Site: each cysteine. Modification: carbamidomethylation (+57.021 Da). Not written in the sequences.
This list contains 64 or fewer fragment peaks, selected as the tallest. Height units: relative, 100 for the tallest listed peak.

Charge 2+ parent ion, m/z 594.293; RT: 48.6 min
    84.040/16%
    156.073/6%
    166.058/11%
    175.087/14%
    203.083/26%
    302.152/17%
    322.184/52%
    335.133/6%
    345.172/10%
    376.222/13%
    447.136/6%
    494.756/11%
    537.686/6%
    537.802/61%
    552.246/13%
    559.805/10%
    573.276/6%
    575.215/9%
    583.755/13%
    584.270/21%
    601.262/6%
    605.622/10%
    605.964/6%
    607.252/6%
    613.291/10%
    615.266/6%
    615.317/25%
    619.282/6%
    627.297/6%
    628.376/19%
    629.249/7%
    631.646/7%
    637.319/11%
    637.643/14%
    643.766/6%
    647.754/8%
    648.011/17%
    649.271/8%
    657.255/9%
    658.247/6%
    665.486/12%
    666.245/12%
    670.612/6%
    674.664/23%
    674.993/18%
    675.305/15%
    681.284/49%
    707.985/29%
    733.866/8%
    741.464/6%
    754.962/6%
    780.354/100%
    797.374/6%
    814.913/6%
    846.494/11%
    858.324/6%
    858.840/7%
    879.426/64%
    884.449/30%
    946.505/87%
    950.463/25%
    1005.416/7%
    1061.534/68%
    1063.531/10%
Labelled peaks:
m/z 628.376: y6
m/z 741.464: y7
m/z 447.136: b4
m/z 629.249: b6-H2O
Putative IDs:
* DDTDLSGVPIR (60%)
* another sequence or form (40%)

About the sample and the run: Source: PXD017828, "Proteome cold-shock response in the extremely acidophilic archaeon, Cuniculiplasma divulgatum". Taxon: Cuniculiplasma divulgatum. Experimental condition: strain: S5 (JCM 30642T); material: cells; medium: modified DSMZ medium 88. The sample was digested using trypsin.